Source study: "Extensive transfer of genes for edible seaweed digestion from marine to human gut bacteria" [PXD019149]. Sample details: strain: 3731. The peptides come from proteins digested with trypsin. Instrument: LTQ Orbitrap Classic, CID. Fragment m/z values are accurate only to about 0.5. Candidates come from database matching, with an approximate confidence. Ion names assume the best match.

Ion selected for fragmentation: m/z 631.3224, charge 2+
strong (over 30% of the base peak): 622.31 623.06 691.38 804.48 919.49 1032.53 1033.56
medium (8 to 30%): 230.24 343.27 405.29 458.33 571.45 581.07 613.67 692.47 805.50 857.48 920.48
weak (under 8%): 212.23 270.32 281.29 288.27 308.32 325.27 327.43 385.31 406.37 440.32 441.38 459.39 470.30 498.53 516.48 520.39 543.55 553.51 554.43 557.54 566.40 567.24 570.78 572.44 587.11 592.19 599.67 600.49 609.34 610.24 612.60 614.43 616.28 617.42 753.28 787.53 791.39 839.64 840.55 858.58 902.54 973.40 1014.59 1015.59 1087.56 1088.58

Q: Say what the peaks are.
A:
212.23: b2-H2O
230.24: b2
325.27: b3-H2O
343.27: b3
405.29: y3
406.37: y3+i
440.32: b4-H2O
458.33: b4
459.39: b4+i
520.39: y4
553.51: b5-H2O
571.45: b5
572.44: b5+i
581.07: y10^2
600.49: a6
616.28: y5-H2O
617.42: y5-NH3
622.31: prec-H2O^2
691.38: y6
692.47: y6+i
804.48: y7
805.50: y7+i
840.55: b8-NH3
857.48: b8
858.58: b8+i
919.49: y8
920.48: y8+i
1032.53: y9
1033.56: y9+i
1087.56: b10
1088.58: b10+i

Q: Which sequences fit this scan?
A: TKIDLGNDTER (very strong)